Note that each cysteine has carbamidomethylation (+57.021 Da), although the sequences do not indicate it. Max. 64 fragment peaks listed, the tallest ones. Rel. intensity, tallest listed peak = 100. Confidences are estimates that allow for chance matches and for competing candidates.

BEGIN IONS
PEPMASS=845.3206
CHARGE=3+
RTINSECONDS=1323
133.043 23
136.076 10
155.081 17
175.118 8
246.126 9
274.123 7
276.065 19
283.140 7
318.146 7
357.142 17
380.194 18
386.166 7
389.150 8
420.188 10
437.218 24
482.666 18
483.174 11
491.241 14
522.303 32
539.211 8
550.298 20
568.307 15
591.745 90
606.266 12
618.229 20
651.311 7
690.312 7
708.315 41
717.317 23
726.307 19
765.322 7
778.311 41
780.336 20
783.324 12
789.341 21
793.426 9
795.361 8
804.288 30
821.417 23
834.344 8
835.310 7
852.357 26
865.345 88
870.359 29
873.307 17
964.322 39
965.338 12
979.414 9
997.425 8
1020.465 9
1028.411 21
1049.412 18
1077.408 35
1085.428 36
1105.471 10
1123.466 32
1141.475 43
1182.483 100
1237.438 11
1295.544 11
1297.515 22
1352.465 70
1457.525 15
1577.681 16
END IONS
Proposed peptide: GRCEDGECICDPGYSGDDCGVR
Confidence: 99%
Chemical formula: C96H148N32O41S4 | Monoisotopic mass: 2532.9363 Da | Explained intensity: 58% | Bond coverage: 13 of 21 | Order not shown by the fragments: G1-D5, G6-E7, G16-D17, C19-V21
Peak annotations:
| m/z | ion |
|---|---|
| 175.118 | y(1) |
| 491.241 | y(4) |
| 246.126 | y(4) 2+ |
| 606.266 | y(5) |
| 778.311 | y(7) |
| 865.345 | y(8) |
| 1028.411 | y(9) |
| 1085.428 | y(10) |
| 1182.483 | y(11) |
| 591.745 | y(11) 2+ |
| 1297.515 | y(12) |
| 1457.525 | y(13) |
| 618.229 | b(5) |
| 804.288 | b(7) |
| 964.322 | b(8) |
| 482.666 | b(8) 2+ |
| 1077.408 | b(9) |
| 539.211 | b(9) 2+ |
| 1237.438 | b(10) |
| 1352.465 | b(11) |
| 835.310 | b(14) 2+ |
| 1049.412 | a(9) |
| 155.081 | int PG |
| 274.123 | int CI |
| 276.065 | int CD |
| 318.146 | int PGY |
| 389.150 | int ICD |
| 133.043 | C(cam) immonium |
| 136.076 | Y immonium |

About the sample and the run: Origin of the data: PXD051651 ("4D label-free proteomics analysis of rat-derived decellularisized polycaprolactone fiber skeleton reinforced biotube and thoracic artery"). Organism(s): Rattus norvegicus. Sample conditions: material: decellularized polycaprolactone fiber reinforced biotube. enzyme=trypsin. The measurements used Orbitrap Fusion as the mass spectrometer and HCD for fragmentation.